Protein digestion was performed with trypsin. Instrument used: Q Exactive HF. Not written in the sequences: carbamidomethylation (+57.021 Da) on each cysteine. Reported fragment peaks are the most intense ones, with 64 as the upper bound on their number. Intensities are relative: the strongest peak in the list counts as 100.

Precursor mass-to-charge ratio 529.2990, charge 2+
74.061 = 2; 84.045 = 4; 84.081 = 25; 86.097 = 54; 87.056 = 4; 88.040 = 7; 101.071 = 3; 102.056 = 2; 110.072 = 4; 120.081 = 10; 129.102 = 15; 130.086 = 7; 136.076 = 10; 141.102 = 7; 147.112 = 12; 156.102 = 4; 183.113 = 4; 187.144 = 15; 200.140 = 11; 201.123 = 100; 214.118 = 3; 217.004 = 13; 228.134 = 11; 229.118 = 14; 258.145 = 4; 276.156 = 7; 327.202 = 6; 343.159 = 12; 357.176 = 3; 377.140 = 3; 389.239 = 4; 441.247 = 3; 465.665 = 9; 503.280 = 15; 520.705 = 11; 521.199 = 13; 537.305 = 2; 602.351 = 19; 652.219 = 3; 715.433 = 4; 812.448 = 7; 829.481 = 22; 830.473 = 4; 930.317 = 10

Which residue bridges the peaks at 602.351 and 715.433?
The interval measures 113.082 and matches leucine or isoleucine (L/I), residue mass 113.084.

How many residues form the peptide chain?
Number of residues: 9.

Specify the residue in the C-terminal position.
That is lysine (K).

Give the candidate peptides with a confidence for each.
DINLVNLEK (near certain)

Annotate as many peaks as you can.
imm E-H2O = 84.045, imm K-NH3 = 84.081, imm L/I = 86.097, imm N = 87.056, a1 = 88.040, imm E = 102.056, y1-H2O = 129.102, y1-NH3 = 130.086, y1 = 147.112, IN-CO internal = 200.140, a2 = 201.123, VN internal = 214.118, IN internal = 228.134, b2 = 229.118, y2-H2O = 258.145, y2 = 276.156, NLV internal = 327.202, b3 = 343.159, NLE internal = 357.176, y3 = 389.239, NLVN internal = 441.247, y4 = 503.280, b5-H2O = 537.305, y5 = 602.351, y6 = 715.433, y7-NH3 = 812.448, y7 = 829.481

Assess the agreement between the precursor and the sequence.
Calculated m/z: 529.2980; error: +1.8 ppm.